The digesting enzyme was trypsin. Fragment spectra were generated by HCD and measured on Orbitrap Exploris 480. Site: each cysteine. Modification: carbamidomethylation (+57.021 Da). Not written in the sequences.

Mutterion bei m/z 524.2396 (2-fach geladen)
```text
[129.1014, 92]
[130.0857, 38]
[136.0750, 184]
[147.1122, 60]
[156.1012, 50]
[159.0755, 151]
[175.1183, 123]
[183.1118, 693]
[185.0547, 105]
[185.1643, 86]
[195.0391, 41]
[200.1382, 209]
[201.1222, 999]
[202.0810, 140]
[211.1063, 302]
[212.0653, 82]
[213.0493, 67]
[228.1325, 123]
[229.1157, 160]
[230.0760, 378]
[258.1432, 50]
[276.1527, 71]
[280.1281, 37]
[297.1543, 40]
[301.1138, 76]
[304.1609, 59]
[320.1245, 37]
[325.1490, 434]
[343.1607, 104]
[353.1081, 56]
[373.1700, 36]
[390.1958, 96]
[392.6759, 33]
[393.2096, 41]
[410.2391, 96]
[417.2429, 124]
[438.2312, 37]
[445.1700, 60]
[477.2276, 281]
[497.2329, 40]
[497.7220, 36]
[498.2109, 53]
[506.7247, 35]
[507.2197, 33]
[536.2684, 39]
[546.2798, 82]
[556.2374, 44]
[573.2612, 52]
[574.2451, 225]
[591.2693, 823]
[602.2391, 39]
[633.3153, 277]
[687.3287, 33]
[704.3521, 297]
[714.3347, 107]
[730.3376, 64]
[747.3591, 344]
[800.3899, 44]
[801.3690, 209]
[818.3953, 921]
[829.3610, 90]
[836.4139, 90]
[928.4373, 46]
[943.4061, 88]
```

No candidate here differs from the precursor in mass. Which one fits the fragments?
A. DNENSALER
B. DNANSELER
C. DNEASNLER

Result: B, DNANSELER.

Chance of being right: 0.99
Annotation: 175.1183: y(1); 202.0810: a(2); 212.0653: b(2)-H2O; 213.0493: b(2)-NH3; 230.0760: b(2); 301.1138: b(3); 304.1609: y(2); 417.2429: y(3); 546.2798: y(4); 633.3153: y(5); 730.3376: y(6)-NH3; 747.3591: y(6); 800.3899: y(7)-H2O; 801.3690: y(7)-NH3; 818.3953: y(7)